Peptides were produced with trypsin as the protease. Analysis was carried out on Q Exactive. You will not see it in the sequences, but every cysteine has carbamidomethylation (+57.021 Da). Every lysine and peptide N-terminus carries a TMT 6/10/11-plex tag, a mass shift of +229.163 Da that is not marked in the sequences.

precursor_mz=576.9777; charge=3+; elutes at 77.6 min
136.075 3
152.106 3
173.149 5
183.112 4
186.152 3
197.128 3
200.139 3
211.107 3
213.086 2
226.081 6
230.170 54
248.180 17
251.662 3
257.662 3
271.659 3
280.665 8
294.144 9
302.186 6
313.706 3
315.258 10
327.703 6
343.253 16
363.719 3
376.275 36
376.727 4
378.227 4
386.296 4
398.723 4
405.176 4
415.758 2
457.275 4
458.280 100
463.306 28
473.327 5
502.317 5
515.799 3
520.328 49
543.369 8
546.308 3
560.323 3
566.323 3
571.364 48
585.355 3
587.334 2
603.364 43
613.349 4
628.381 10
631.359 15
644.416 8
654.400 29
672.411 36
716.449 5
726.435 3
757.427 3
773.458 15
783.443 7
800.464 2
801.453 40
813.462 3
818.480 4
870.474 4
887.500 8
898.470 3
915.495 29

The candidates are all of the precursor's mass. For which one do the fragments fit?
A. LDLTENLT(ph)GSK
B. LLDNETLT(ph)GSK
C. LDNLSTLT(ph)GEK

LDLTENLT(ph)GSK, choice A. Matched b and y ions by option: 9 for A, 6 for B and 3 for C.

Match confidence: 0.99
Annotation: {"whole tag": 230.170, "y3-H2O²⁺": 251.662, "y4-H3PO4²⁺": 302.186, "a1": 315.258, "b1": 343.253, "y1": 376.275, "b2": 458.280, "y2": 463.306, "y3-H2O": 502.317, "y3": 520.328, "a3": 543.369, "b3": 571.364, "y9-H3PO4²⁺": 587.334, "y4-H3PO4": 603.364, "a4": 644.416, "b4-H2O": 654.400, "b4": 672.411, "y5-H3PO4": 716.449, "a5": 773.458, "b5-H2O": 783.443, "b5": 801.453, "a6": 887.500, "b6-NH3": 898.470, "b6": 915.495}